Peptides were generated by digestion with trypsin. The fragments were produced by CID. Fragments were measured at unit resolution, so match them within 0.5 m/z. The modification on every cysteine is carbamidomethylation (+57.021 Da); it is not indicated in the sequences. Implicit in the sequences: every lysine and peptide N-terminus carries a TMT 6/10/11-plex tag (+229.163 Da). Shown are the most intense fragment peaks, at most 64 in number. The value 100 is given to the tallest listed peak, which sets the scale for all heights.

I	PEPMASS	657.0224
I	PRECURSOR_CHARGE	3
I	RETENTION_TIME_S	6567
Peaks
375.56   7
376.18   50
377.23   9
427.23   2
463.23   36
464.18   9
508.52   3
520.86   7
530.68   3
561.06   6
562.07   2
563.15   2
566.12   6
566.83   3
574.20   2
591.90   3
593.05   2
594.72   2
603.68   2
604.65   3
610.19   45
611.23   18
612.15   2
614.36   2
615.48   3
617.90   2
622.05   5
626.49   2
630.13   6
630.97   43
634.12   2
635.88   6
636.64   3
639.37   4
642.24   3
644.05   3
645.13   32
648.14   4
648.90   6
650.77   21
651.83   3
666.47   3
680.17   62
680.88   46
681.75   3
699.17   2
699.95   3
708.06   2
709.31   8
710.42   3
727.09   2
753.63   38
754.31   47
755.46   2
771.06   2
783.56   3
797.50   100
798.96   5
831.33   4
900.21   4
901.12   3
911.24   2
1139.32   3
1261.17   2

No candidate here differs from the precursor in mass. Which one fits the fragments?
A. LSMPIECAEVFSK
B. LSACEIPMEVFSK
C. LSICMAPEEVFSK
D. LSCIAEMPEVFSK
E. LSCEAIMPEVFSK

Answer A: LSMPIECAEVFSK. Ion types: b and y; matched: 7 for A, 4 for B, 5 for C, 5 for D and 4 for E.

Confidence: very high, 99%
Annotated peaks:
376.18: y1 +K
463.23: y2 +S
610.19: y3 +F
709.31: y4 +V
530.68: b7++
630.97: b9++ +AE
680.17: b10++ +V
754.31: b11++ +F
797.50: b12++ +S
650.77: precursor-H2O+++
377.23: y1 isotope
464.18: y2 isotope
611.23: y3 isotope
710.42: y4 isotope